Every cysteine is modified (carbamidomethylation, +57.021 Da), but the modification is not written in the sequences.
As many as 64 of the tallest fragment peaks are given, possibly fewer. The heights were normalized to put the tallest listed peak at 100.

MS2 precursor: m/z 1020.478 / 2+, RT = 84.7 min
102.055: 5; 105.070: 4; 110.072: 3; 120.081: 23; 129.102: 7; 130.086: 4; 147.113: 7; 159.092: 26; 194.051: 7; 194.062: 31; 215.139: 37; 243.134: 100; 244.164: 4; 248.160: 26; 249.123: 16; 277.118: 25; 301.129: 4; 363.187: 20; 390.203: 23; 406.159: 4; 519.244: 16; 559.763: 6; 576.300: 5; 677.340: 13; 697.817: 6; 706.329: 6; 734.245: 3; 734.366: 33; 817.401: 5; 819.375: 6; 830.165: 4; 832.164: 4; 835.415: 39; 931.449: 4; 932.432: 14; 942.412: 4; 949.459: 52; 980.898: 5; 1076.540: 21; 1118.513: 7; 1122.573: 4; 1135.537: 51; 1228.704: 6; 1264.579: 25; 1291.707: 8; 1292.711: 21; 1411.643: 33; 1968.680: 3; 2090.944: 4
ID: EEKIEFEWNTGTNVDTK (confidence 99%)
Modifications: none; Bonds covered: 11 of 16; Source protein: Apolipoprotein B-100 (APOB, P04114); Organism: Homo sapiens; Neutral mass: 2038.941 Da; Order not fixed by the main ion series: E1-E5, N13-V14
Peak labels:
- a_1+, 102.055
- F immonium, 120.081
- y_1-H2O+, 129.102
- y_1-NH3+, 130.086
- y_1+, 147.113
- W immonium, 159.092
- internal-IE-CO, 215.139
- internal-IE, 243.134
- y_2+, 248.160
- internal-EF-CO, 249.123
- internal-EF, 277.118
- internal-WN, 301.129
- y_3+, 363.187
- internal-IEF, 390.203
- internal-EFE, 406.159
- internal-IEFE, 519.244
- y_10-NH3++, 559.763
- y_5+, 576.300
- y_6+, 677.340
- y_12-NH3++, 697.817
- y_12++, 706.329
- y_7+, 734.366
- y_8-H2O+, 817.401
- y_8+, 835.415
- y_9-H2O+, 931.449
- y_9-NH3+, 932.432
- y_9+, 949.459
- y_10-NH3+, 1118.513
- y_10+, 1135.537
- y_11+, 1264.579
- y_12+, 1411.643

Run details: Sample species: Homo sapiens. Fragmented using HCD.